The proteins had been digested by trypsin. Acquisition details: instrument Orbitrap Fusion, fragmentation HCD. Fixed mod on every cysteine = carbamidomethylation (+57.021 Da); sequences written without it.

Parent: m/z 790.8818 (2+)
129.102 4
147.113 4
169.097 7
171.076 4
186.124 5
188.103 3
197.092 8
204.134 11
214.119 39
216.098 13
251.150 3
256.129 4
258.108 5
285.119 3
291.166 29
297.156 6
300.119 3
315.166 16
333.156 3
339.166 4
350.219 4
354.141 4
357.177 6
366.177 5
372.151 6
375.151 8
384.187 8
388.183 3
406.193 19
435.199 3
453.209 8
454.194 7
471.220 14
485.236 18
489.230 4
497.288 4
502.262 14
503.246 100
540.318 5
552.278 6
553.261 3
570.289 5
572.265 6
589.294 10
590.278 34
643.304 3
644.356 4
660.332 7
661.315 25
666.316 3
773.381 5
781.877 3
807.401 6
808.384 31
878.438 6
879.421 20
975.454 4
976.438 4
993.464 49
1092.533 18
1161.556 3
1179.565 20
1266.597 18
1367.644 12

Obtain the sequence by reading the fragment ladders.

Neutral mass 1579.749 Da (precursor m/z 790.8818, 2+).

The y series goes from the C-terminus, and its starting value is water plus a proton (19.018):
y1 147.113: +128.095 = K
y2 204.134: +57.021 = G
y3 291.166: +87.032 = S
y4 406.193: +115.027 = maybe D
y5 503.246: +97.053 = P
y6 590.278: +87.032 = S
y7 661.315: +71.037 = A
y8 808.384: +147.069 = F
y9 879.421: +71.037 = A
y10 993.464: +114.043 = N
y11 1092.533: +99.069 = V
y12 1179.565: +87.032 = S
y13 1266.597: +87.032 = S
y14 1367.644: +101.047 = T
Between the last y ion and the whole peptide (MH+): 213.11 = a gap that may be G + R, or N + V (this step gives no order)

b ladder, starting at 1.007 for a proton, read from the N-terminus:
b2 214.119: +213.112 = a gap that may be G + R, or N + V (this step gives no order)
b3 315.166: +101.047 = T
b5 489.230: +174.064 = maybe S + S
b? 773.381: +284.151 = a gap that may be Q + R (this step gives no order)

Sequence with mass gaps: <gap 213.112>TSSVNAFASP<gap 115.027>SGK.

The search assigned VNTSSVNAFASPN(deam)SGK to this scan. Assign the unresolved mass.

213.112: VN, 213.111 by calculation
115.027: N(deam), 115.027 by calculation
The peptide's calculated mass is 1579.748 Da.

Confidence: 98%
Peak labels: [(147.113, "y1"), (204.134, "y2"), (291.166, "y3"), (406.193, "y4"), (503.246, "y5"), (590.278, "y6"), (661.315, "y7"), (808.384, "y8"), (879.421, "y9"), (993.464, "y10"), (1092.533, "y11"), (1179.565, "y12"), (1266.597, "y13"), (1367.644, "y14"), (214.119, "b2"), (315.166, "b3"), (489.230, "b5"), (773.381, "b8"), (129.102, "y1-H2O"), (388.183, "y4-H2O"), (485.236, "y5-H2O"), (572.265, "y6-H2O"), (643.304, "y7-H2O"), (975.454, "y10-H2O"), (976.438, "y10-NH3"), (1161.556, "y12-H2O"), (197.092, "b2-NH3"), (297.156, "b3-H2O"), (384.187, "b4-H2O"), (471.220, "b5-H2O"), (570.289, "b6-H2O"), (186.124, "a2"), (781.877, "parent-H2O++"), (188.103, "NT-CO internal"), (216.098, "NT internal"), (256.129, "ASP internal"), (300.119, "SPN(deam) internal"), (333.156, "NAF internal")]